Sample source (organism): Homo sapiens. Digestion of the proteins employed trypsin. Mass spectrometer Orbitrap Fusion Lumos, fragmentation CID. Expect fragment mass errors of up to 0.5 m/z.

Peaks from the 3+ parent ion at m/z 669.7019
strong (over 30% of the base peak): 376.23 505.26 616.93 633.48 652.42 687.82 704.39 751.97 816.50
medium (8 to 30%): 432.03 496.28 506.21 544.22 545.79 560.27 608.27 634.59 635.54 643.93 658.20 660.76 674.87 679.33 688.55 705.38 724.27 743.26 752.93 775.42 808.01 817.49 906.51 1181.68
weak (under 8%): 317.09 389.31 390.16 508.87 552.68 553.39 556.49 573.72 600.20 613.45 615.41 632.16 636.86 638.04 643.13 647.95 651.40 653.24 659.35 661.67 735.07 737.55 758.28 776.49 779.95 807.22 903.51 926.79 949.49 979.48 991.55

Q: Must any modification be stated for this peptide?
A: Yes. To be listed: a TMT 6/10/11-plex tag on K2 and a TMT 6/10/11-plex tag on K13.

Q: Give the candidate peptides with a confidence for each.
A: NK(tmt)ENFELQAAQEK(tmt) (99%)

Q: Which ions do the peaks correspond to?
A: y1 (376.23); b5^2 (432.03); b6^2 (496.28); y2 (505.26); y2 iso1 (506.21); y7^2 (508.87); b7-17^2 or b7-18^2 (544.22); b7^2 (552.68); b8-17^2 or b8-18^2 (608.27); y3-18 (615.41); b8^2 (616.93); y3 (633.48); y3 iso1 (634.59); b9^2 (652.42); b10-17^2 or b10-18^2 (679.33); b10^2 (687.82); y4 (704.39); y4 iso1 (705.38); b11^2 (751.97); y5 (775.42); y5 iso1 (776.49); b12^2 (816.50); y6 (903.51); b6 (991.55)